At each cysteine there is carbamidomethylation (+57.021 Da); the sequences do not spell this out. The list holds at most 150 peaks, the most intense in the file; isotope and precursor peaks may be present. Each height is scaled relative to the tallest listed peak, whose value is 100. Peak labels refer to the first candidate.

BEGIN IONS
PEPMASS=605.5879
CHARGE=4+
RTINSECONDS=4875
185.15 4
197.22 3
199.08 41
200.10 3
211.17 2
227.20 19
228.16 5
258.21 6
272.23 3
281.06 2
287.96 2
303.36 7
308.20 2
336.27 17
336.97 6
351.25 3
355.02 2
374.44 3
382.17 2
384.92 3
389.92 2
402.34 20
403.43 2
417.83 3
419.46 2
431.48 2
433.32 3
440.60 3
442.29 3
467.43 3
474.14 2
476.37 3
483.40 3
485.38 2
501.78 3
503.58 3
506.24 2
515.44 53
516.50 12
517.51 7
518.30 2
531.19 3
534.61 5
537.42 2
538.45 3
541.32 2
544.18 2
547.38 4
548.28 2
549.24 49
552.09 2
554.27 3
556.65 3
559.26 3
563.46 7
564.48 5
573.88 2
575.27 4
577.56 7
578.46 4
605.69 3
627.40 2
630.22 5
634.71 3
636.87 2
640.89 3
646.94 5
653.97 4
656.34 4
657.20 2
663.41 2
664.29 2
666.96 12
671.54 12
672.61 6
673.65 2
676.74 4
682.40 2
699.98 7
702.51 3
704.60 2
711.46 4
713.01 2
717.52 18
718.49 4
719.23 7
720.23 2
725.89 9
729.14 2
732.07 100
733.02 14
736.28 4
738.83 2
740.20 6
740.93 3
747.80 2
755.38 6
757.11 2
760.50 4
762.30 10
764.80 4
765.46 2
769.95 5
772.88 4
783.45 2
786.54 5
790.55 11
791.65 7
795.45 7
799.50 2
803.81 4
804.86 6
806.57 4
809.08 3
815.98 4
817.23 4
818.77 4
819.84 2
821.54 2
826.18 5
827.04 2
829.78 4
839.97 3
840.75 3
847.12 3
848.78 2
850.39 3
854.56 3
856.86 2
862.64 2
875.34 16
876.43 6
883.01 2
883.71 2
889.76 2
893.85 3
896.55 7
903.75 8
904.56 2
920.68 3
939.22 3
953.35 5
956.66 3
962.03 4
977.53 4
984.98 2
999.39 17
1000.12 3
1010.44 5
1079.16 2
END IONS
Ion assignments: y2+ 303.36; y3+ 402.34; y4+ 515.44; y6+ 671.54; y6++ 336.27; y7+ 786.54; y18++ 999.39; y20+++ 732.07; b2+ 227.20; b16++ 875.34; b17++ 903.75; y20-H2O+++ 725.89; b8-H2O+ 790.55; a2+ 199.08; y3+ isotope 403.43; y4+ isotope 516.50; y6+ isotope 672.61; b8-H2O+ isotope 791.65
Top hit: LLPVGQTVFISIETPDGVLVKR plus a calcium ion in place of two protons (+37.947 Da), site not determined (highly likely)

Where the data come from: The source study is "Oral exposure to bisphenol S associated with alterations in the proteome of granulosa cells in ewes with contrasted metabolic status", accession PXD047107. The specimen is from Ovis aries. The sample: strain: Ile-de-France; material: granulosa cells from preovulatory follicles; fraction: gel band 1. The peptides result from digestion with trypsin. Instrument of acquisition: LTQ Orbitrap Velos. Fragments were measured at unit resolution, so match them within 0.5 m/z.